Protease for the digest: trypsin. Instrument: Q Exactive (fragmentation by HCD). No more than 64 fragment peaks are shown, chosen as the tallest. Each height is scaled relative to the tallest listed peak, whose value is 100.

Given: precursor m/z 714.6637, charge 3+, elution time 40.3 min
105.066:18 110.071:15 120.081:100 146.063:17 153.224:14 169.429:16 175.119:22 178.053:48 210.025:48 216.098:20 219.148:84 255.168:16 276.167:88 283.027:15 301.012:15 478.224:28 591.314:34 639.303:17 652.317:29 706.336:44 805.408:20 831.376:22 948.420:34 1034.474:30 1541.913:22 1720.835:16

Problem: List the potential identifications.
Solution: VFENNNFDKNDVDLSDTR
Estimated confidence: 99%

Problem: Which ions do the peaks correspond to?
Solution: immonium F 120.081 | y1 175.119 | a2 219.148 | y2 276.167 | y4 478.224 | y5 591.314 | y11++ 639.303 | y6 706.336 | y7 805.408 | y16++ 948.420 | y9 1034.474

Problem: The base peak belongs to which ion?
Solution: mz=120.081; ion=immonium F; description=the immonium ion of phenylalanine

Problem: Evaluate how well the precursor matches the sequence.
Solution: Expected m/z 714.6627; deviation +1.5 ppm.

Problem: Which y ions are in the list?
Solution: y1, y2, y4, y5, y6, y7, y9, y11 and y16.